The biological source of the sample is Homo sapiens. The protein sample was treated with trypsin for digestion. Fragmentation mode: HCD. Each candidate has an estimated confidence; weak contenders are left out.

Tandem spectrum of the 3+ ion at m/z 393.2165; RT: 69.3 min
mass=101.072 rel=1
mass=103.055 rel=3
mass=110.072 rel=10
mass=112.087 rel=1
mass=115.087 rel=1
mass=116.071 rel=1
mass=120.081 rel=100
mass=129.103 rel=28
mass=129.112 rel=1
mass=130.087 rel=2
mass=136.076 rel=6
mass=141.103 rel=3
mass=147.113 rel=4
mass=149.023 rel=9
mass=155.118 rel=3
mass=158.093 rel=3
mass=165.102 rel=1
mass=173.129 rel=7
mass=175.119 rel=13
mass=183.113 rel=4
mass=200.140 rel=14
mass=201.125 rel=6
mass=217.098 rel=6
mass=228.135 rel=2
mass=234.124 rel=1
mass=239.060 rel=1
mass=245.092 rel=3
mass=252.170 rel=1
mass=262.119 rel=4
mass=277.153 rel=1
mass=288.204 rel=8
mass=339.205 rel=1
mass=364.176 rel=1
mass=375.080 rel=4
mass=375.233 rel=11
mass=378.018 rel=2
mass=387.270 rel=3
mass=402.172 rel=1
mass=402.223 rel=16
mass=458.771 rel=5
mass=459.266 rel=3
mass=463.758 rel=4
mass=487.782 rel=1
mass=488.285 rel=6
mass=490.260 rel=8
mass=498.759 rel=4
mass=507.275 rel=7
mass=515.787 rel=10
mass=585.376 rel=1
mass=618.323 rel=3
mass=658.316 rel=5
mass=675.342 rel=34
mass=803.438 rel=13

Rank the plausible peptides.
FNIKGQDSIR
Certainty: high, 99%
Next best: nothing close

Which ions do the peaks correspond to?
Imm-Q 101.072; Imm-R-NH3 112.087; Imm-F 120.081; Imm-R 129.112; y1-NH3 158.093; internal SI-CO 173.129; y1 175.119; internal SI-H2O 183.113; internal NI-CO 200.140; internal SI 201.125; internal NI 228.135; a2 234.124; b2-NH3 245.092; b2 262.119; y2 288.204; y3 375.233; y7++ 402.223; y4 490.260; y9-NH3++ 507.275; y9++ 515.787; y5 618.323; y6-NH3 658.316; y6 675.342; y7 803.438

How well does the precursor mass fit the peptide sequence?
Since the calculated m/z is 393.2157, the error works out to +2.2 ppm.

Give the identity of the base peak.
The m/z 120.081 peak is Imm-F, meaning the immonium ion of phenylalanine.

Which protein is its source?
Dimethylglycine dehydrogenase, mitochondrial (DMGDH, Q9UI17), residues 540 to 549.

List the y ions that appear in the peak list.
y1, y2, y3, y4, y5, y6, y7 and y9.